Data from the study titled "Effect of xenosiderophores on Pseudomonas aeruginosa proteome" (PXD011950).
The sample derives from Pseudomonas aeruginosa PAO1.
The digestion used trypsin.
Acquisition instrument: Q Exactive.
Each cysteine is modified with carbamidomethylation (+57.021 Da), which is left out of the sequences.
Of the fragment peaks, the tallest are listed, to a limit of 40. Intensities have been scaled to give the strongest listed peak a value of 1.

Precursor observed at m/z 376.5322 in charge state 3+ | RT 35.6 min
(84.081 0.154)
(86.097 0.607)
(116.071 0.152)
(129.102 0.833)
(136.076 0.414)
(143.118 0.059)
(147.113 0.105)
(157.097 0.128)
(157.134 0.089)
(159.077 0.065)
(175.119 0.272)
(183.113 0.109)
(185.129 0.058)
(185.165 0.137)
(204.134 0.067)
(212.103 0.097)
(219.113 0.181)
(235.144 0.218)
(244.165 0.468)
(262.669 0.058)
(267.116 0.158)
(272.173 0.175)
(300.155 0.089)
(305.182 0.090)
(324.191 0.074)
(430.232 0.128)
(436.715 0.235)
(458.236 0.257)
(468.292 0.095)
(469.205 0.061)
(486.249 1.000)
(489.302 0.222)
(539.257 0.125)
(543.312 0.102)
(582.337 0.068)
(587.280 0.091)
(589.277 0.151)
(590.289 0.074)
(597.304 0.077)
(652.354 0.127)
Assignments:
a2	129.102
b2	157.097
y1	175.119
y7^2+	436.715
y8^2+	486.249
y5	587.280
Best match: GVVERPDAER
Confidence: probable
Modified residues: none
Monoisotopic mass: 1126.5731 Da
Backbone bonds with an ion: 4 of 9
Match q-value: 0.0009
Source protein: Methylthioribose-1-phosphate isomerase (mtnA, Q9HZ65)
Position in protein: 338-347
Neutral mass: 1126.575 Da